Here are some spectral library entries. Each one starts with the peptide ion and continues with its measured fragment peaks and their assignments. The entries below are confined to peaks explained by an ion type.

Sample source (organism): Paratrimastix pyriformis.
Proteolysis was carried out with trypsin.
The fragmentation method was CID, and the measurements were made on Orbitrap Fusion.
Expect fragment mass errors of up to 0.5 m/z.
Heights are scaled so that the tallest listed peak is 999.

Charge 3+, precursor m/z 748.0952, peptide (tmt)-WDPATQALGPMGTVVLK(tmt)
1170.65 | 95 (b9+i)
1169.72 | 107 (b9)
1130.69 | 33 (y9)
1113.62 | 122 (b8+i)
1112.63 | 150 (b8)
1073.66 | 38 (y8)
1055.66 | 34 (y8-18)
999.52 | 44 (b7)
934.47 | 514 (b16^2)
877.86 | 493 (b15^2)
845.59 | 51 (y6)
827.65 | 55 (y6-18)
819.27 | 999 (b14-18^2)
778.72 | 97 (b13^2)
769.67 | 113 (b13-18^2)
688.67 | 34 (y4+i)
687.52 | 64 (y4)
649.10 | 116 (y11-18^2)
634.12 | 41 (b10^2)
589.40 | 130 (y3+i)
588.43 | 450 (y3)
585.58 | 143 (b9^2)
565.97 | 80 (y9^2)
557.01 | 178 (b8^2 or y9-18^2)
537.33 | 103 (y8^2)
531.28 | 33 (b2)
500.41 | 185 (b7^2)
490.25 | 63 (y2+i)
489.29 | 230 (y2)
377.28 | 74 (y1+i)
376.25 | 268 (y1)
P(correct): 99%

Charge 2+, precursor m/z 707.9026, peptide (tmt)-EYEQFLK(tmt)
1057.70 | 312 (y6+i)
1056.64 | 999 (y6)
1039.67 | 759 (b6)
926.54 | 684 (b5)
893.62 | 494 (y5)
875.62 | 103 (y5-18)
779.41 | 511 (b4)
764.53 | 657 (y4)
751.52 | 117 (a4)
747.51 | 230 (y4-17)
746.46 | 105 (y4-18)
699.17 | 855 (p-18^2)
652.31 | 104 (b3+i)
651.38 | 843 (b3)
636.43 | 573 (y3)
623.35 | 123 (a3)
522.22 | 285 (b2)
494.31 | 154 (a2)
489.42 | 478 (y2)
376.35 | 736 (y1)
359.26 | 638 (b1)
331.23 | 257 (a1)
P(correct): 99%

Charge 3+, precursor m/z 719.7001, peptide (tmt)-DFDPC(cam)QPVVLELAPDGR
1287.79 | 52 (b9)
1165.82 | 58 (y11)
993.43 | 89 (b6+i)
992.39 | 116 (b6)
871.45 | 54 (y8+i)
870.34 | 108 (y8)
857.74 | 999 (b13^2)
821.63 | 187 (b12^2)
765.59 | 415 (b11^2)
757.38 | 114 (y7)
701.10 | 279 (b10^2)
647.24 | 47 (y12^2)
644.55 | 333 (b9^2)
628.22 | 96 (y6)
607.15 | 94 (b3)
595.00 | 124 (b8^2)
583.20 | 80 (y11^2)
516.30 | 82 (y5+i)
515.27 | 320 (y5)
445.15 | 144 (y4+i)
444.20 | 567 (y4)
232.18 | 78 (y2)
P(correct): 99%

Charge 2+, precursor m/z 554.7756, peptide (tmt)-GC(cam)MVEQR
934.43 | 116 (b6)
806.43 | 999 (b5)
778.39 | 94 (a5)
677.30 | 259 (b4)
662.31 | 25 (y5)
649.35 | 44 (a4)
578.26 | 121 (b3)
545.96 | 136 (p-18^2)
447.19 | 43 (b2)
303.26 | 689 (y2)
286.25 | 96 (y2-17)
285.27 | 33 (y2-18)
175.17 | 56 (y1)
P(correct): 99%